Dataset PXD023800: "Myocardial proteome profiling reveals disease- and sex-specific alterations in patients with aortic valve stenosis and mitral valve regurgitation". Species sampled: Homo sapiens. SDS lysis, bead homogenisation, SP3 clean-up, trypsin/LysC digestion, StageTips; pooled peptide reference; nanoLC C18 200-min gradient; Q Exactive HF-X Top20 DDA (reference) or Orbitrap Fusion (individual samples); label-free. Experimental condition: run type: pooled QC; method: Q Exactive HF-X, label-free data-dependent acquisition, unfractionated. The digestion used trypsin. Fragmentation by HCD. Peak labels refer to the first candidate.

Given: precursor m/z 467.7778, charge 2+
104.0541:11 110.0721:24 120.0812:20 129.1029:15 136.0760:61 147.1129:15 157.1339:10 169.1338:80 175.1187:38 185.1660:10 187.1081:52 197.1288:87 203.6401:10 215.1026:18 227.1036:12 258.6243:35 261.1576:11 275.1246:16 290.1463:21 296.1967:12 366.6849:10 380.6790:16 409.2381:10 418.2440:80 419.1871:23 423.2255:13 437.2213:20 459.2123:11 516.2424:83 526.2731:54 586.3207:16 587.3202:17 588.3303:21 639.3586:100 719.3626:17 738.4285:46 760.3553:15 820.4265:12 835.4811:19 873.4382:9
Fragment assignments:
147.1129,y1
526.2731,y6
639.3586,y7
738.4285,y8
835.4811,y9
418.2440,y9++
197.1288,b2
296.1967,b3
129.1029,y1-H2O
187.1081,y2-NH3
169.1338,a2
110.0721,imm. H
Matches: {"VPVIGGHAGK": "secure, 99%"}
Modified residues: none
Error: +1.5 ppm
Bonds covered: 5 of 9
From protein: Malate dehydrogenase, mitochondrial (MDH2, P40926)
Protein's organism: Homo sapiens
Residues whose order the peaks leave open: G5-G9